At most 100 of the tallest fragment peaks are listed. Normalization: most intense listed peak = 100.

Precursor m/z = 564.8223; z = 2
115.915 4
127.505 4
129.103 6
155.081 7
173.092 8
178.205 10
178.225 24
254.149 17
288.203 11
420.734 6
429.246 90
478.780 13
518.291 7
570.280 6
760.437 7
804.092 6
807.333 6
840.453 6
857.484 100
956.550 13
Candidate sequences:
* ATVPK[GG]TEIR (confidence 0.99)
Elemental formula: C48H85N15O16
Monoisotopic mass: 1127.6299 Da
Share of listed intensity explained: 81%
Backbone bonds with an ion: 5 of 8
From protein: Small ribosomal subunit protein eS24 (RPS24, P62847)
Residues: 33-41
Fragment assignments: 155.081 [b2-H2O] | 173.092 [b2] | 254.149 [b3-H2O] | 288.203 [y2] | 420.734 [y6-NH3^2+] | 429.246 [y6^2+] | 478.780 [y7^2+] | 518.291 [y4] | 760.437 [y5] | 840.453 [y6-NH3] | 857.484 [y6] | 956.550 [y7]

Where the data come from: The origin of the sample is Homo sapiens. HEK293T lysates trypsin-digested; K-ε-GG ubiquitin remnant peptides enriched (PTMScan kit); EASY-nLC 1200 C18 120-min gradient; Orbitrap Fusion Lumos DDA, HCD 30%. Conditions of this sample: strain: HEK293T; material: cells; genotype: mysterin ATPase mutant (K2426A/K2775A) overexpression; extract: K-ε-GG ubiquitin remnant peptide enrichment. Peptides were generated by digestion with trypsin. Fragmentation was carried out by HCD, with Orbitrap Fusion Lumos as the instrument.